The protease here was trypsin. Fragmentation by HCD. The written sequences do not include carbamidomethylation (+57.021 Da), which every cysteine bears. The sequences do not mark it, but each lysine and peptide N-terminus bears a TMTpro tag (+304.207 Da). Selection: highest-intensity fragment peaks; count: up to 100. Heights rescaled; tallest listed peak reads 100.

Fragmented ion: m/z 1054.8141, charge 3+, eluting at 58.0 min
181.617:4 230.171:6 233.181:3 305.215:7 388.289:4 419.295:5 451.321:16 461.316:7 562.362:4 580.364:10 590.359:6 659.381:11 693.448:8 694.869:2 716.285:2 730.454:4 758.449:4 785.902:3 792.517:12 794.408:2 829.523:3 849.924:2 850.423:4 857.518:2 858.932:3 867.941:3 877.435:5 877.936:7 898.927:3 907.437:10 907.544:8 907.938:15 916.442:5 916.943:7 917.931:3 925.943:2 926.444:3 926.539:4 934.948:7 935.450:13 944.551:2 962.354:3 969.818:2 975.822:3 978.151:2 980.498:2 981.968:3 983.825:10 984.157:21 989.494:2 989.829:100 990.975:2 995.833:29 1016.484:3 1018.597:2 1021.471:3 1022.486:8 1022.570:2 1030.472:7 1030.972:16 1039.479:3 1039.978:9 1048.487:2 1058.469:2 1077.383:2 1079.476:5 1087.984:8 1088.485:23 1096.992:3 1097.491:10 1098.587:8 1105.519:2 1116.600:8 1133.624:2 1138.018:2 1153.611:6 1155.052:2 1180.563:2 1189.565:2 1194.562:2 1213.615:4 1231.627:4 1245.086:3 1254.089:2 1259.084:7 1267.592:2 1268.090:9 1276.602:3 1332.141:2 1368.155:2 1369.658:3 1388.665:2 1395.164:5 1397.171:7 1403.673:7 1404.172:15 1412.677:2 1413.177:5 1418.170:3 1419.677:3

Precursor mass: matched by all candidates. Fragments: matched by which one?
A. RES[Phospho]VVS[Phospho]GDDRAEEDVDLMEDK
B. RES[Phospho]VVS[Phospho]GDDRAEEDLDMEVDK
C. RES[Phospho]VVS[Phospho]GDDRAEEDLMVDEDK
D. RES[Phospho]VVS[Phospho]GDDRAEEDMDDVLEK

Candidate D. Matched b and y ions: 6 for A, 6 for B, 6 for C and 11 for D.

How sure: 99%
Peak labels: y1 (451.321), y2 (580.364), y3 (693.448), y4 (792.517), y5 (907.544), y6 (1022.570), y7 (1153.611), y12++ (877.435), y13++ (934.948), b1 (461.316), b2 (590.359), y13-H2O++ (925.943), b3-H3PO4 (659.381), b4-H3PO4 (758.449), b5-H3PO4 (857.518), a2 (562.362), cleaved tag (305.215), y12++ M+1 (877.936), y13-H2O++ M+1 (926.444), y13++ M+1 (935.450)